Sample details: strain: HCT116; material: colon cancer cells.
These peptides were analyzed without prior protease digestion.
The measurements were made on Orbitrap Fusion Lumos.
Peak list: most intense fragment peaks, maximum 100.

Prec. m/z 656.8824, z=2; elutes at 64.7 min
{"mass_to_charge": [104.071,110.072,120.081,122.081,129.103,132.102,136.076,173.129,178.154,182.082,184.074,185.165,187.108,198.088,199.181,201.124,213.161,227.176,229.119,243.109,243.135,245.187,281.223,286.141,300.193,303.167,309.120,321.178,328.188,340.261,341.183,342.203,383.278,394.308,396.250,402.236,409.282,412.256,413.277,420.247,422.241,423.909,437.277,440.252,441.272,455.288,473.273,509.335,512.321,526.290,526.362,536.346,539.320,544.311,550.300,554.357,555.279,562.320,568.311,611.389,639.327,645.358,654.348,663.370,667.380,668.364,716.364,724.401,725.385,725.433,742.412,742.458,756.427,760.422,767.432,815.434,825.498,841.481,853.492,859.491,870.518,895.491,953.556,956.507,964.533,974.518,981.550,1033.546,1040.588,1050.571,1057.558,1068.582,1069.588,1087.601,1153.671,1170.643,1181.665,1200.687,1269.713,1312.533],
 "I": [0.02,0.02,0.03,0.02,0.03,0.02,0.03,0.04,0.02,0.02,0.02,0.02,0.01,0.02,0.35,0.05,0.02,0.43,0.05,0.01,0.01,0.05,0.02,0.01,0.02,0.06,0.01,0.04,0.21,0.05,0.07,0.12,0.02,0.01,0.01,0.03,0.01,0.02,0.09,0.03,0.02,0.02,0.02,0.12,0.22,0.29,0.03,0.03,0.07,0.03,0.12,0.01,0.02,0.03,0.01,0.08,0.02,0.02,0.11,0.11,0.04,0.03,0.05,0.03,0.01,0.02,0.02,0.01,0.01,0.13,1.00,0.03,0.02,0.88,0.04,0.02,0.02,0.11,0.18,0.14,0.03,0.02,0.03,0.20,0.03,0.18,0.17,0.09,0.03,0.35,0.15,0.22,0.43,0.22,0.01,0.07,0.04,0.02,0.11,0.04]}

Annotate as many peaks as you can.
y1 (132.102), y2 (245.187), b3 (383.278), b4 (512.321), b5 (611.389), b6 (725.433), b7 (853.492), b8 (981.550), b9 (1068.582), b10 (1181.665), y2-H2O (227.176), b9-H2O (1050.571), a7 (825.498), a8 (953.556), a9 (1040.588), a10 (1153.671)

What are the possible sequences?
RLLEVNQQSLL
Confidence: 0.99